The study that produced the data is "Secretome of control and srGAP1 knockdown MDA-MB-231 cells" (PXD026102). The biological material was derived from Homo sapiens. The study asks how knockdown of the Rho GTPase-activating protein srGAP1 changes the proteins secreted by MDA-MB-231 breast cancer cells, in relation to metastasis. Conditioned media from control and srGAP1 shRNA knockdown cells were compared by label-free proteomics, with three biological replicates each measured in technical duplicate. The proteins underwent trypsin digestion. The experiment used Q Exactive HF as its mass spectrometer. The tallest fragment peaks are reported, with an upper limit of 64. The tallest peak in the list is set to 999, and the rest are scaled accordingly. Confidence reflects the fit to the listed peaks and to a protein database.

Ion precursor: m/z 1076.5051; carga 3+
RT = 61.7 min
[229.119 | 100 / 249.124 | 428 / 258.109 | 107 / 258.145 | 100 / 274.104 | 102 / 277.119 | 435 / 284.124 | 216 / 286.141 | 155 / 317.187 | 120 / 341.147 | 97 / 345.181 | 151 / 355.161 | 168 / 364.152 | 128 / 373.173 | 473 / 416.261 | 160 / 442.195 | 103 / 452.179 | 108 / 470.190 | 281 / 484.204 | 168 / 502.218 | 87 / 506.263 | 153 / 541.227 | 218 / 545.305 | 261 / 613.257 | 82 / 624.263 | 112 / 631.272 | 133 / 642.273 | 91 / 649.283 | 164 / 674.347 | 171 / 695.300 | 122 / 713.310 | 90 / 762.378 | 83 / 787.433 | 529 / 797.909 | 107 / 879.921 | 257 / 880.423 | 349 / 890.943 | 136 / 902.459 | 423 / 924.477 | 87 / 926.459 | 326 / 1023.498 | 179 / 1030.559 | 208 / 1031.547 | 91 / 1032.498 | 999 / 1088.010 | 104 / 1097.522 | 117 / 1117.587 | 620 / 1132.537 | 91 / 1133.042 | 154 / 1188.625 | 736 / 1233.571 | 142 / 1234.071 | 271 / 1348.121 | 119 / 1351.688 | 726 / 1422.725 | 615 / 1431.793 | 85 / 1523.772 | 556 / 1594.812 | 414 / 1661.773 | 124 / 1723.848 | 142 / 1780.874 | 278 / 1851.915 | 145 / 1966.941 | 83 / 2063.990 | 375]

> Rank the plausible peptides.
FESGLDLSDAEPDAGEATAYASKDLEEQLR
Confidence in the match: confident, 99%

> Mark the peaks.
229.119: internal-LD
249.124: a2
258.109: internal-EQ
258.145: internal-SGL
274.104: internal-ESG
277.119: b2
284.124: internal-PDA
286.141: internal-GLD
341.147: internal-PDAG
364.152: b3
373.173: internal-SGLD
416.261: y3
470.190: internal-PDAGE
541.227: internal-PDAGEA
545.305: y4
631.272: b6-H2O
649.283: b6
674.347: y5
787.433: y6
797.909: y14++
890.943: y16++
902.459: y7
926.459: y17++
1023.498: y19-H2O++
1030.559: y8
1032.498: y19++
1088.010: y20-H2O++
1117.587: y9
1132.537: y21++
1133.042: y21++ M+1
1188.625: y10
1233.571: y23++
1234.071: y23++ M+1
1351.688: y11
1422.725: y12
1523.772: y13
1594.812: y14
1723.848: y15
1780.874: y16
1851.915: y17
1966.941: y18
2063.990: y19

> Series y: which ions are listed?
y3, y4, y5, y6, y7, y8, y9, y10, y11, y12, y13, y14, y15, y16, y17, y18, y19, y21 and y23.

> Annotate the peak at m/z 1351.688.
The ion y11 accounts for m/z 1351.688: the last 11 residues (YASKDLEEQLR), charge 1+.

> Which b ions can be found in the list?
b2, b3 and b6.

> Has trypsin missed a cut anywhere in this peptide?
1, on the C-terminal side of K23.